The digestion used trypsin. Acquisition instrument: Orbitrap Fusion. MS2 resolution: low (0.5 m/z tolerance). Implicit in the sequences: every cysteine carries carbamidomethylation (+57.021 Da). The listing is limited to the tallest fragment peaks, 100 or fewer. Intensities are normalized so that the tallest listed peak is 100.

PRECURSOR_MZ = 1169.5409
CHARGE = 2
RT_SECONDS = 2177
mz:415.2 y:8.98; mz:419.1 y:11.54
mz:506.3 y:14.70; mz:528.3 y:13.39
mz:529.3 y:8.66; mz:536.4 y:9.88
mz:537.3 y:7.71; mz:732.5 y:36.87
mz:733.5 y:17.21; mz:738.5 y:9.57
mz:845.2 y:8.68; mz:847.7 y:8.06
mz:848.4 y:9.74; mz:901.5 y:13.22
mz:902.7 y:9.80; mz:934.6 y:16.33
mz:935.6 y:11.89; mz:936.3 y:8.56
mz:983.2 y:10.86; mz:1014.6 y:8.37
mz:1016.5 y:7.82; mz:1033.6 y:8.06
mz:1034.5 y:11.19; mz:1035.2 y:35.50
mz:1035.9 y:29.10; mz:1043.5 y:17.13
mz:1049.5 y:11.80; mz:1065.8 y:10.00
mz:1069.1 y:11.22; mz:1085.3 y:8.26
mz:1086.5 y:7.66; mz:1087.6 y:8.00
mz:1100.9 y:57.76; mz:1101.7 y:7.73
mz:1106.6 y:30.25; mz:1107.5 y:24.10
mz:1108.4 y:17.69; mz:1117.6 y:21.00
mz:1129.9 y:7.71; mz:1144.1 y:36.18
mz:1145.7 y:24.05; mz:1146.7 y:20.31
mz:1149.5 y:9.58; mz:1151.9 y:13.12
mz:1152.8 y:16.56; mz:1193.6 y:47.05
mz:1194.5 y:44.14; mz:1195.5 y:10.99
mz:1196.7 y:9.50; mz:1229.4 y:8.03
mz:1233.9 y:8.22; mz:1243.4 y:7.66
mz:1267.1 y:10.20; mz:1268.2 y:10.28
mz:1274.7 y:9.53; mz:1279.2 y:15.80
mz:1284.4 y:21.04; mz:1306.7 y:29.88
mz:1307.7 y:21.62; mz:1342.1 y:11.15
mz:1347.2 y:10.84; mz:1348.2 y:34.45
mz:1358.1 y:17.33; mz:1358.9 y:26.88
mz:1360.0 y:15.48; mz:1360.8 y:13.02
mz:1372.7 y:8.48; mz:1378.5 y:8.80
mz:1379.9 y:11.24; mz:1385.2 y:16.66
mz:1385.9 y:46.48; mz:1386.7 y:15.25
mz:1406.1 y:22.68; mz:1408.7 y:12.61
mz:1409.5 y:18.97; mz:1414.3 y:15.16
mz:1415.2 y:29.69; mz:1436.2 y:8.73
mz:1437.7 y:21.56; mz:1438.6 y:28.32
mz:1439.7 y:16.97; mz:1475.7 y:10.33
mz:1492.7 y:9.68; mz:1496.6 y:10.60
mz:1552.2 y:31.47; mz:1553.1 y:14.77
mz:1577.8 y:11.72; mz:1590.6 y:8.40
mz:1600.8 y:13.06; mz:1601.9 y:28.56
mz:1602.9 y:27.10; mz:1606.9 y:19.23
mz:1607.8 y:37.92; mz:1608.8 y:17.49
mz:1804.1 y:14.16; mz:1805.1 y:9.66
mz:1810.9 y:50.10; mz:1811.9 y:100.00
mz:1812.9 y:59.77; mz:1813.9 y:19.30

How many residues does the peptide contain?
22 residues long.

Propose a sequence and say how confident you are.
MPADLPIYMISGDSDPVSNMGK, 98%

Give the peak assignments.
y17 (1810.9) | y12 (1193.6) | y12 iso1 (1194.5) | y7 (732.5) | y11 (1106.6) | y13 (1306.7) | y11 iso1 (1107.5) | b10 (1145.7) | y13 iso1 (1307.7) | y14 (1437.7) | a10 (1117.6) | b10 iso1 (1146.7) | b15 (1606.9) | y7 iso1 (733.5) | y9 (934.6) | b5 (528.3) | b8 (901.5) | y15 (1600.8) | y9 iso1 (935.6) | y10 (1049.5) | y5 (536.4) | b7 (738.5) | b4 (415.2) | b9-H2O (1014.6)

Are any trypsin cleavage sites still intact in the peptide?
No missed cleavages.